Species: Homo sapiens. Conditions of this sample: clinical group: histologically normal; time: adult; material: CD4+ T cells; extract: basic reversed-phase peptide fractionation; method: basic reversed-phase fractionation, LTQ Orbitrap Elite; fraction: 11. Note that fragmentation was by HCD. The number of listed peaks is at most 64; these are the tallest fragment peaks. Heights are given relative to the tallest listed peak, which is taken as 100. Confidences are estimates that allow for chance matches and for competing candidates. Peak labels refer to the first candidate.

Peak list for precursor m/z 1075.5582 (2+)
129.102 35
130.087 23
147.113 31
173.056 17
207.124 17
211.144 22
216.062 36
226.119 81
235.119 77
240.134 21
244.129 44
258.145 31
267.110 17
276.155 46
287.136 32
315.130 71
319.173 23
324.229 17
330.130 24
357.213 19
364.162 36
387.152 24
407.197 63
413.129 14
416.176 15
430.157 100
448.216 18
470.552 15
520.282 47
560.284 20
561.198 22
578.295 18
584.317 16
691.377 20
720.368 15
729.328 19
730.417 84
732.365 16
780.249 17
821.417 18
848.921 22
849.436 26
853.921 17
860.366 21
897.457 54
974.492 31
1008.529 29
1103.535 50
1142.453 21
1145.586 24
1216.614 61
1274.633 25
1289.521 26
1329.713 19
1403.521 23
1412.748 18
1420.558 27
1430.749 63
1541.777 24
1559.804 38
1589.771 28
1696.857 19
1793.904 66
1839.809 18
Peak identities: 319.173 (y3 +SGR), 448.216 (y4 +E), 732.365 (y7 +NAV), 974.492 (y9 +IE), 1103.535 (y10 +E), 1216.614 (y11 +L), 1329.713 (y12 +L), 1430.749 (y13 +T), 1559.804 (y14 +E), 1696.857 (y15 +H), 1793.904 (y16 +P), 897.457 (y16 2+), 244.129 (b2 +[Carbamyl]-SL), 357.213 (b3 +L), 720.368 (b6 +PHE), 821.417 (b7 +T), 1412.748 (y13-H2O), 1541.777 (y14-H2O), 226.119 (b2-H2O), 315.130 (int. ENA), 324.229 (int. LLP), 364.162 (int. PHE), 578.295 (int. PHETL), 691.377 (int. PHETLL)
Proposed sequence: [Carbamyl]-SLLPHETLLEIENAVESGR (prob. 0.99)
Monoisotopic mass: 2149.1015 Da; Mass error: +0.2 ppm; Share of listed intensity explained: 41%; Bonds covered: 12 of 18; Taxon: Homo sapiens; Order not shown by the fragments: S1-L2, I11-E12, N13-V15, S17-R19